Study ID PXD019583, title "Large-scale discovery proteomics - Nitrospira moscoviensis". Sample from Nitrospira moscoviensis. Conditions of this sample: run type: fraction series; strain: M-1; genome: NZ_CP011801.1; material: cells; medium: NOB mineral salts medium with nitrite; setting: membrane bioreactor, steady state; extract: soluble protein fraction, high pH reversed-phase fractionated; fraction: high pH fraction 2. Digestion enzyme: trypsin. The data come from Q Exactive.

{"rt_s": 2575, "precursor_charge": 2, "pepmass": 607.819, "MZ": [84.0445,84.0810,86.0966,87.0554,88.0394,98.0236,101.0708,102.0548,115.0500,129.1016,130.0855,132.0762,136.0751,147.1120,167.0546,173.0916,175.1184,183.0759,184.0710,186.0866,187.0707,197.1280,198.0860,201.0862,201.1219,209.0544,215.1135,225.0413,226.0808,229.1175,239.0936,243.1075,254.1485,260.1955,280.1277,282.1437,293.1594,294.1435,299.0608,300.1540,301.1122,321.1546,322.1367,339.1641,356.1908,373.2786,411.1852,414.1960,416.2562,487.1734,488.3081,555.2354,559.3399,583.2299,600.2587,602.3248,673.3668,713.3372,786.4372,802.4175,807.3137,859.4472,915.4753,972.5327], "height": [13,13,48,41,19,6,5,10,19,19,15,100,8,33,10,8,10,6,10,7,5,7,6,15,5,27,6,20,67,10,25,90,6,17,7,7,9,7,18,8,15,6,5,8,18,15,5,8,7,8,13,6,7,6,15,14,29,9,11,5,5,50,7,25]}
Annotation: y1 147.1120, y2 260.1955, y3 373.2786, y4 488.3081, y5 559.3399, y8 859.4472, y9 972.5327, b2 243.1075, b3 356.1908, y1-H2O 129.1016, y1-NH3 130.0855, b2-NH3 226.0808, b3-NH3 339.1641, a1 87.0554, a2 215.1135, NA internal 186.0866, GE internal 187.0707, DL-CO internal 201.1219, DL internal 229.1175, LGE-H2O internal 282.1437, LGE internal 300.1540, GEN internal 301.1122, LGEN internal 414.1960, immonium E-H2O 84.0445, immonium K-NH3 84.0810, immonium L/I 86.0966, immonium D 88.0394, immonium Q 101.0708, immonium E 102.0548
Top candidate: NQLGENADLLK - almost certain
Theoretical neutral mass: 1213.6303 Da; Share of listed intensity explained: 56%; Bonds covered: 7 of 10; Source protein: Elongation factor P (efp, A0A0K2GC09); Location: 96-106; Neutral mass: 1213.623 Da